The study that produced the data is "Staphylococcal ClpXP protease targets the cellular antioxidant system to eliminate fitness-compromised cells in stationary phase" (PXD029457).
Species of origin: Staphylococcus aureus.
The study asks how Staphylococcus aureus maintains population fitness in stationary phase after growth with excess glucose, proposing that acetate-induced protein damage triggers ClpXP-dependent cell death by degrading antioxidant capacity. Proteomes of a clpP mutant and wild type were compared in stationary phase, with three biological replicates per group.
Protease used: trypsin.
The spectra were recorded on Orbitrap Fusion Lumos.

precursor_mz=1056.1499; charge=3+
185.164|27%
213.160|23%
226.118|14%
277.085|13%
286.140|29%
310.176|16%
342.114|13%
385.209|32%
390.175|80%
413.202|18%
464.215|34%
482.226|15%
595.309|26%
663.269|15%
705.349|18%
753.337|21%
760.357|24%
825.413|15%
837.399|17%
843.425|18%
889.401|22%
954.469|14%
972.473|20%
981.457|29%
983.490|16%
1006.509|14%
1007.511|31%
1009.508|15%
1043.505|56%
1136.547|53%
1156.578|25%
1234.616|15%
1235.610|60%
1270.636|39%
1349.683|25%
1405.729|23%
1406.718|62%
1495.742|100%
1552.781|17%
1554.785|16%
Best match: [-17.0265]-QTVTSLM[+15.9949]EIMYEDMPQNLAEQYEIYK
Confidence: probable
Mods: cyclisation to pyroglutamate on the N-terminus and oxidation on M7
Error: +1.5 ppm
Explained intensity: 39%
Protein match: Pyruvate dehydrogenase E1 component subunit alpha (pdhA, P60089)
Species: Staphylococcus aureus
Residues the ladder does not order: Q1-T4, S5-M7, I9-M14, P15-Q16, Q21-I24, Y25-K26
Annotation:
185.164|27% = ?
213.160|23% = ?
226.118|14% = ?
277.085|13% = ?
286.140|29% = ?
310.176|16% = y2
342.114|13% = ?
385.209|32% = a4
390.175|80% = ?
413.202|18% = b4
464.215|34% = ?
482.226|15% = b5-H2O
595.309|26% = b6-H2O
663.269|15% = ?
705.349|18% = ?
753.337|21% = ?
760.357|24% = b7
825.413|15% = y6-H2O
837.399|17% = ?
843.425|18% = y6
889.401|22% = b8
954.469|14% = y7-H2O
972.473|20% = y7
981.457|29% = ?
983.490|16% = ?
1006.509|14% = ?
1007.511|31% = ?
1009.508|15% = ?
1043.505|56% = y8
1136.547|53% = ?
1156.578|25% = y9
1234.616|15% = ?
1235.610|60% = ?
1270.636|39% = y10
1349.683|25% = ?
1405.729|23% = ?
1406.718|62% = ?
1495.742|100% = y12
1552.781|17% = ?
1554.785|16% = ?